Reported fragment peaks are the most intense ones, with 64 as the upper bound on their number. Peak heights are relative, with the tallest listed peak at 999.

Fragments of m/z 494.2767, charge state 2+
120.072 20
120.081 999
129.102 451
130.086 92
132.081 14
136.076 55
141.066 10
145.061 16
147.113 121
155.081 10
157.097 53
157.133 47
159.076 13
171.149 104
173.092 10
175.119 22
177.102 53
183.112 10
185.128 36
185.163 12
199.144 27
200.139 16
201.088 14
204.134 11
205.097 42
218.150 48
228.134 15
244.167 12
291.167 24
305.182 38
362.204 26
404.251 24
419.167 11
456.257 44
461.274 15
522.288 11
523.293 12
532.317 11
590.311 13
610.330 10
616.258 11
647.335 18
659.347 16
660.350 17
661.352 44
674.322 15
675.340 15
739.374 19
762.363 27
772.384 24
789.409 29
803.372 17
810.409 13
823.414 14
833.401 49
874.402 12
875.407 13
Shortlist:
#1 VVQAEVASGK 99%
Modifications: none | Molecular formula: C42H74N12O15 | Calculated mass: 986.5397 Da | Mass error: -0.8 ppm | Intensity explained: 34% | Cleavages seen: 8 of 9 | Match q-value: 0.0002 | Residues the ladder does not order: none
Identified fragments: 129.102 (y1-H2O), 147.113 (y1), 171.149 (a2), 130.086 (y1-NH3), 661.352 (y7), 789.409 (y8), 199.144 (b2), 362.204 (y4), 291.167 (y3), 772.384 (y8-NH3), 461.274 (y5), 590.311 (y6), 204.134 (y2)
Likely interfering peptide: GVADDTNVAK (2+), giving 157.097 (b2), 218.150 (y2), 228.134 (b3), 647.335 (y6), 762.363 (y7), 833.401 (y8)

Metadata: Protein cleavage by trypsin. The fragmentation method was HCD, and the measurements were made on Q Exactive HF.